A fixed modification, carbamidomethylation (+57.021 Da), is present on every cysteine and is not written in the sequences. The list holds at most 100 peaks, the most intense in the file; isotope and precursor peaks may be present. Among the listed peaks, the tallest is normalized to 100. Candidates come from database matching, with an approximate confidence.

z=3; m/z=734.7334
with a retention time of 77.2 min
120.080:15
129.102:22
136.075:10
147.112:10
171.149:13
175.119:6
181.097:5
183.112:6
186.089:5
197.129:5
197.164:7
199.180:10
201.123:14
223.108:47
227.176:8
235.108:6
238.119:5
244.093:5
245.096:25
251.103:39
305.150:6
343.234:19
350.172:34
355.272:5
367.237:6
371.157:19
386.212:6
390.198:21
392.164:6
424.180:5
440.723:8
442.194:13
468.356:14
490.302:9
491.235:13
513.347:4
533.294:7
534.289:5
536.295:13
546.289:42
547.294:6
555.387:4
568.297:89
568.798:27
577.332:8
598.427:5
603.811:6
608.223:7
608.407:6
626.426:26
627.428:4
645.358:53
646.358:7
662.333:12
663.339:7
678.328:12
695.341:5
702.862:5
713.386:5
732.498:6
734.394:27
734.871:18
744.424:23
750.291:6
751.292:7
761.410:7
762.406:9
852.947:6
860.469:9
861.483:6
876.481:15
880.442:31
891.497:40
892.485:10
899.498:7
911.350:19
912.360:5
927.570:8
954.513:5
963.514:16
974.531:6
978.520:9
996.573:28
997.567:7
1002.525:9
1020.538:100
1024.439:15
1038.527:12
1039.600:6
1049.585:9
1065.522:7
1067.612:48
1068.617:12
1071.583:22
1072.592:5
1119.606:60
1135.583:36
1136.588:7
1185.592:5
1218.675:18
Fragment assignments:
120.080: immonium F
129.102: y_1-H2O
147.112: y_1
183.112: int(IS-H2O)
199.180: int(II-CO)
201.123: int(IS)
227.176: int(II)
244.093: int(NE)
245.096: int(PM[Oxidation])
355.272: b_3
371.157: int(PSAD)
390.198: y_3
392.164: int(PM[Oxidation]F)
442.194: int(PSADA)
468.356: b_4
491.235: int(PM[Oxidation]FV)
536.295: y_10-CH4SO++
546.289: y_5
547.294: y_5 isotope
555.387: b_5
568.297: y_10++
568.798: y_10++ isotope
598.427: a_6
603.811: y_11++
608.407: b_6-H2O
626.426: b_6
627.428: b_6 isotope
645.358: y_6
646.358: y_6 isotope
744.424: y_7
891.497: y_8
974.531: y_9-CH4SO
996.573: b_10
1038.527: y_9
1049.585: b_11-H2O
1067.612: b_11
1068.617: b_11 isotope
1071.583: y_10-CH4SO
1072.592: y_10-CH4SO isotope
1135.583: y_10
1136.588: y_10 isotope
Interpretation: KIIISAPSADAPM[Oxidation]FVVGVNEK
ID confidence: 0.99
Lower-ranked matches: n/a
Mods: oxidation on M13; Elemental formula: C99H164N24O30S; Mass error: +0.8 ppm; Matched intensity: 49%; Backbone bonds with an ion: 13 of 20; Protein: Glyceraldehyde-3-phosphate dehydrogenase (KIW84_010293, A0A9D5BDK3); Position in protein: 199-219; Species: Pisum sativum; Measured neutral mass: 2201.178 Da
Probably co-isolated: SYVVGSGEISFPVK, 2+, precursor 734.89. Ions: b_2 251.103, y_3 343.234, b_3 350.172, y_4 490.302, y_5 577.332, y_8 876.481, y_9 963.514, y_10 1020.538, y_11 1119.606, y_12 1218.675

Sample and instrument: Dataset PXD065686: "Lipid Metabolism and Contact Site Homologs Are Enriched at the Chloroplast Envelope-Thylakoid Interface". Sample source (organism): Lathyrus oleraceus. Experimental condition: material: chloroplast membrane fraction; extract: sucrose gradient membrane fraction, in-gel tryptic digest. The sample was digested using trypsin. Tandem mass spectra were obtained on Orbitrap Eclipse.